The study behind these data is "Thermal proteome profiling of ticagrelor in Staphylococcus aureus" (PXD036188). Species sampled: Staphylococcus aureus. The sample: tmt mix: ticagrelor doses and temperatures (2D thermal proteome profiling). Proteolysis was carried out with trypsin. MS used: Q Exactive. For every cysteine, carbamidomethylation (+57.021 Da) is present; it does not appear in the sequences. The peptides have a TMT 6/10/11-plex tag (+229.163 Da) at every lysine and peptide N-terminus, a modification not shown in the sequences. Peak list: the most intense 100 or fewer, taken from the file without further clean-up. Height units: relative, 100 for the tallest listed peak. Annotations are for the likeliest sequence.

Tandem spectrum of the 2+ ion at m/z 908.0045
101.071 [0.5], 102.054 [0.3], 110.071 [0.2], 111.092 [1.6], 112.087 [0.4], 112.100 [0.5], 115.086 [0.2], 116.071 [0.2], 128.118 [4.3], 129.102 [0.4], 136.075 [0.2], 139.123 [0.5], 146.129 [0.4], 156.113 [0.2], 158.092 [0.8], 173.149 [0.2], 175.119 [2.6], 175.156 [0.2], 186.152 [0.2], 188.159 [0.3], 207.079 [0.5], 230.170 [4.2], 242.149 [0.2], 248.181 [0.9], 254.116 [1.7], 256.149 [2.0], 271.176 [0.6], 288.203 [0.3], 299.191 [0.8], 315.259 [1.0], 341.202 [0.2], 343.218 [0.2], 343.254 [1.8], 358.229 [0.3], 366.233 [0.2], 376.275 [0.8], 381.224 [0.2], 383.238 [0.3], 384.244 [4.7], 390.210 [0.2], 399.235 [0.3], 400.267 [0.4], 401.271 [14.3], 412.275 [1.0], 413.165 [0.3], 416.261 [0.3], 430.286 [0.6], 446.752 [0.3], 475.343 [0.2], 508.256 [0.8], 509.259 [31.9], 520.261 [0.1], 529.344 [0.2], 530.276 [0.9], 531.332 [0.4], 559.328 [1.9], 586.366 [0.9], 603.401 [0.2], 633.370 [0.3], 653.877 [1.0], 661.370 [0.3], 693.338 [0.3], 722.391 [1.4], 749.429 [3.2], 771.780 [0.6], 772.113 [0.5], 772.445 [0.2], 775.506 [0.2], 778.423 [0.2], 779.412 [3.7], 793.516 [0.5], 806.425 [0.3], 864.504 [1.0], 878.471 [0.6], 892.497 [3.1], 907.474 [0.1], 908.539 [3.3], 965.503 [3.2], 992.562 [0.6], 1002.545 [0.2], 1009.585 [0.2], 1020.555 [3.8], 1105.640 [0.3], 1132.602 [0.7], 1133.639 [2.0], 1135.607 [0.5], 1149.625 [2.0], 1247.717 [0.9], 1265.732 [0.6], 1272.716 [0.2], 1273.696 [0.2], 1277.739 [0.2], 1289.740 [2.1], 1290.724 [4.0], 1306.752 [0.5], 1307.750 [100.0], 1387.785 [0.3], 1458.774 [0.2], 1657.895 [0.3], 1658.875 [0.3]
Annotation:
m/z 376.275: y1 +K
m/z 475.343: y2 +V
m/z 603.401: y3 +Q
m/z 1009.585: y7
m/z 358.229: b1 +Q
m/z 530.276: b3 +GD
m/z 693.338: b4 +Y
m/z 806.425: b5 +I
m/z 586.366: y3-NH3
m/z 992.562: y7-NH3
m/z 1105.640: y8-NH3
m/z 101.071: imm. Q
m/z 136.075: imm. Y
m/z 230.170: intact tag
Possible peptides: {"QGDYITGTFQVK": "tentative"}